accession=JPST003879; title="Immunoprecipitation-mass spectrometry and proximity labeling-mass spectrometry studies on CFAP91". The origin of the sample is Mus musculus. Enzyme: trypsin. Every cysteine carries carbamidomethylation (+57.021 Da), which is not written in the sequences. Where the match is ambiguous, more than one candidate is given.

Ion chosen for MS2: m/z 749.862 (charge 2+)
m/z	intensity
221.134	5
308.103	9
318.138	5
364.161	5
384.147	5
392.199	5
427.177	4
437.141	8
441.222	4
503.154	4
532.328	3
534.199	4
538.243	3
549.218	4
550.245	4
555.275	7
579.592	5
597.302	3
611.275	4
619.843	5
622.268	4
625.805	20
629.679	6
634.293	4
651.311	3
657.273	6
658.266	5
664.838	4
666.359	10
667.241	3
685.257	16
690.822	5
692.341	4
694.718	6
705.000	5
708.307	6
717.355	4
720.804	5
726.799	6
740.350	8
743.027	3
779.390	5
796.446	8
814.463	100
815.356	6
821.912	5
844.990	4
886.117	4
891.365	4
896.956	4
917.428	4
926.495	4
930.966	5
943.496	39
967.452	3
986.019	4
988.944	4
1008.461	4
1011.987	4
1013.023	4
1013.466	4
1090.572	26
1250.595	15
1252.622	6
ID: TFCFEPLESQIK (90%)
Modifications: only the fixed ones
Elemental formula: C68H103N15O21S
Intensity explained: 52%
Backbone bonds with an ion: 4 of 11
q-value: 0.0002
Precursor neutral mass: 1497.709 Da
Peaks accounted for: 308.10 int FC, 534.20 int CFEP, 555.28 int PLESQ, 625.81 y10^2+, 667.24 b5-H2O, 685.26 b5, 690.82 y11-NH3^2+, 796.45 y7-H2O, 814.46 y7, 926.50 y8-NH3, 943.50 y8, 1090.57 y9, 1250.60 y10